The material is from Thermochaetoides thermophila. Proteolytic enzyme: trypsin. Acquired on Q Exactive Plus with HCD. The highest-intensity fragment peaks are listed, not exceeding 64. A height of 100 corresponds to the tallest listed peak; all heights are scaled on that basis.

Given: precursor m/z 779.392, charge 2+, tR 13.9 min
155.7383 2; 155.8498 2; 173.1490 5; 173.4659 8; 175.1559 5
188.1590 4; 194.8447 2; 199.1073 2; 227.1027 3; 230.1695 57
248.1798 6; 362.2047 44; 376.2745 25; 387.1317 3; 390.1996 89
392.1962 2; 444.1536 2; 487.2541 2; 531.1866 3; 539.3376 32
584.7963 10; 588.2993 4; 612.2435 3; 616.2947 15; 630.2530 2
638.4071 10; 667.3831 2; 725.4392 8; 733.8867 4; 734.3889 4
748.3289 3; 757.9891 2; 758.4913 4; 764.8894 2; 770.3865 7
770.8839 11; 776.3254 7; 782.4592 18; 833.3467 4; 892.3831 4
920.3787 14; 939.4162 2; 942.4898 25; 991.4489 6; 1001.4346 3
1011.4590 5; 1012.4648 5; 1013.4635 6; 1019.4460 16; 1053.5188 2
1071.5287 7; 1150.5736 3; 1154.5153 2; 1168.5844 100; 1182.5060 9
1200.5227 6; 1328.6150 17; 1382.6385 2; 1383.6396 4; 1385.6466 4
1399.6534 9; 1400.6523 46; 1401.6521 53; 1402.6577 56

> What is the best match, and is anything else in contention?
(tmt)-C(cam)PEC(cam)GSVYK(tmt)
Reliability: confident, 99%

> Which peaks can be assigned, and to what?
- PE-CO internal, 199.1073
- PE internal, 227.1027
- intact tag, 230.1695
- a1, 362.2047
- y1, 376.2745
- PEC(cam) internal, 387.1317
- b1, 390.1996
- PEC(cam)G internal, 444.1536
- b2, 487.2541
- PEC(cam)GS internal, 531.1866
- y2, 539.3376
- y8^2, 584.7963
- a3, 588.2993
- b3, 616.2947
- PEC(cam)GSV internal, 630.2530
- y3, 638.4071
- y4, 725.4392
- a4, 748.3289
- p-H2O^2, 770.3865
- p-NH3^2, 770.8839
- b4, 776.3254
- y5, 782.4592
- b5, 833.3467
- a6, 892.3831
- b6, 920.3787
- y6, 942.4898
- a7, 991.4489
- b7-H2O, 1001.4346
- b7, 1019.4460
- y7-H2O, 1053.5188
- y7, 1071.5287
- y8-H2O, 1150.5736
- a8, 1154.5153
- y8, 1168.5844
- b8, 1182.5060

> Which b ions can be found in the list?
b1, b2, b3, b4, b5, b6, b7 and b8.

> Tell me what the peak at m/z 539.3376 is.
At m/z 539.3376: y2, corresponding to the last 2 residues (YK), charge 1+.

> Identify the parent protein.
Cytochrome c oxidase subunit 4, mitochondrial (CTHT_0072400, G0SFW7, Chaetomium thermophilum), residues 140 to 148.

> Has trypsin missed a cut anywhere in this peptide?
Missed sites: 0.